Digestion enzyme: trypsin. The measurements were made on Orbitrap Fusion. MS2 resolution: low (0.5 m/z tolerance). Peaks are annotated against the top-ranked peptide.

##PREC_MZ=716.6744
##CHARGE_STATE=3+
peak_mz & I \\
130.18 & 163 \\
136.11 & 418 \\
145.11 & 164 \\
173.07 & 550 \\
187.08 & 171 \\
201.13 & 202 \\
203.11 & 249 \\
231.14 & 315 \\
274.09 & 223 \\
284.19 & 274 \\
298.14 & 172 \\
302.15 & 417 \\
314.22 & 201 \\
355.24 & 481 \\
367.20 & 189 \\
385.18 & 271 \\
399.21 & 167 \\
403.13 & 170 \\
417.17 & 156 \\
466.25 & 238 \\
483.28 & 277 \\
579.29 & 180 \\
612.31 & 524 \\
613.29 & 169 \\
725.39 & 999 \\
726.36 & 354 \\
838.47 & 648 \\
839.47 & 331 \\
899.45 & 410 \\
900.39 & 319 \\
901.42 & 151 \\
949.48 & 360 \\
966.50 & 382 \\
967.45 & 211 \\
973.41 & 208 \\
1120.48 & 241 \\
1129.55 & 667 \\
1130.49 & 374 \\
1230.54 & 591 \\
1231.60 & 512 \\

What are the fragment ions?
y1-NH3 (130.18), Y immonium (136.11), a2 (145.11), b2 (173.07), y2-NH3 (201.13), a3 (274.09), b3 (302.15), y3 (355.24), b4-H2O (385.18), b4 (403.13), y4-NH3 (466.25), y4 (483.28), y5 (612.31), y5 isotope (613.29), y6 (725.39), y6 isotope (726.36), y7 (838.47), y7 isotope (839.47), y8-NH3 (949.48), y8 (966.50), y8 isotope (967.45), y9 (1129.55), y9 isotope (1130.49), y10 (1230.54), y10 isotope (1231.60)

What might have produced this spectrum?
1. DGETEADSLTYQILEQHAK: very high, 99%

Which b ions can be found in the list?
b2, b3 and b4.

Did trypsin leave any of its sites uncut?
No, none.

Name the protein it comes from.
AMP-dependent synthetase and ligase (Tery_2109, Q113H9), residues 28 to 46.

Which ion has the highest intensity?
The peak at m/z 725.39 is y6: the last 6 residues (LEQHAK), charge 1+.